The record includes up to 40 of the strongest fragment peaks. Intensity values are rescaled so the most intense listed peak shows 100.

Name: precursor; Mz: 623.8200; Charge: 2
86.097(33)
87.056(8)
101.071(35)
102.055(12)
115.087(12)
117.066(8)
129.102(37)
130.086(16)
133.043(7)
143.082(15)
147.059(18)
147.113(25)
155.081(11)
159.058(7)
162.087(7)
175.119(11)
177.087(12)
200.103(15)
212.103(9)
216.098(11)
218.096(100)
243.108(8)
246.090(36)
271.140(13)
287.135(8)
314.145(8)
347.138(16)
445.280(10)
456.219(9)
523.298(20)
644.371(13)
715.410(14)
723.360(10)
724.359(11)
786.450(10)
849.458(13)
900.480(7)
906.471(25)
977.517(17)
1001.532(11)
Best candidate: (+43.01)-MATNAAAQNAIK
Estimated confidence: very likely
Other candidates: none found
Calculated mass: 1245.6136 Da
Explained intensity: 72%
Precursor neutral mass: 1245.625 Da
Order taken from the database: M1-A2, A7-Q8, N9-I11
Explained peaks:
86.10 imm(L/I)
87.06 imm(N)
101.07 imm(Q)
115.09 internal-AA-CO
129.10 y1-H2O
130.09 y1-NH3
143.08 internal-AA
147.06 a1
147.11 y1
200.10 internal-AQ
216.10 internal-TN
218.10 a2
243.11 internal-QN
246.09 b2
271.14 internal-AAQ
287.14 internal-ATN
314.15 internal-AQN
347.14 b3
445.28 y4
644.37 y6
715.41 y7
786.45 y8
900.48 y9
1001.53 y10

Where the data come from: Source organism: Homo sapiens. Cryosections lysed in urea/ammonium bicarbonate, reduced, alkylated, trypsin digested; SCX microspin fractionation with KCl step elution (0–500 mM), C18 desalting; nano-LC C18 50 cm 3 h gradient, Q Exactive top10 DDA HCD. Conditions of this sample: material: lymph node metastasis tissue; clinical group: metastatic melanoma; extract: tryptic peptides, SCX fractionated; method: nano-LC C18, Q Exactive top10 DDA; fraction: SCX fraction 40 mM KCl. The protein sample was treated with trypsin for digestion. The method of fragmentation was HCD.